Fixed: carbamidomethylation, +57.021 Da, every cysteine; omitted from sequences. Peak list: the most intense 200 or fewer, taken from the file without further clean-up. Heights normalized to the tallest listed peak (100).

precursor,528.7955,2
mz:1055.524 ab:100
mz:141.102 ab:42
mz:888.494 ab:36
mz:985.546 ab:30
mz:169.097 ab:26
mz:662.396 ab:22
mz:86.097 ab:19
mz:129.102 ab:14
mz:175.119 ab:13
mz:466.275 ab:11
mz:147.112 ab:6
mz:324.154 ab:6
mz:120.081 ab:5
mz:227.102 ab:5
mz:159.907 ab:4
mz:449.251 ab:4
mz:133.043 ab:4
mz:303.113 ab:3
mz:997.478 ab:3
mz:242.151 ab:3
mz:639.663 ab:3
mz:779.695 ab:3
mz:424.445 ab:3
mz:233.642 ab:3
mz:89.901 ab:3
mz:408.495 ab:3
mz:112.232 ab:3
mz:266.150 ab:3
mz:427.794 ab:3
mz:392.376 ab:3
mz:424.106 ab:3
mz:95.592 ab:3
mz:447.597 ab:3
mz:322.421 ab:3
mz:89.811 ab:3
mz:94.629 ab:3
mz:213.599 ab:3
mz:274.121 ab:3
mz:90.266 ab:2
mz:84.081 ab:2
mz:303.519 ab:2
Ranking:
- APPEPVPPPR	near certain
Monoisotopic mass: 1055.5764 Da; Cleavages seen: 6 of 9; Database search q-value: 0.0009; Protein match: Neurosecretory protein VGF (VGF, O15240); Organism: Homo sapiens; Observed mass: 1055.576 Da; Cleavage: one end was not made by the enzyme; Stretches of unproven order: P5-V6
Fragment ions:
141.102 a_2
888.494 y_8
985.546 y_9
169.097 b_2
662.396 y_6
175.119 y_1
466.275 y_4
324.154 int(PPE)
227.102 int(PE)
449.251 y_4-NH3
266.150 b_3

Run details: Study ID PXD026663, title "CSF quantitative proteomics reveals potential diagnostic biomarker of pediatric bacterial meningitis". Source species: Homo sapiens. Sample details: material: cerebrospinal fluid. The proteins were cleaved with trypsin. MS used: Q Exactive. Multiply charged fragments may be listed at their singly charged m/z, since the data were charge-deconvoluted.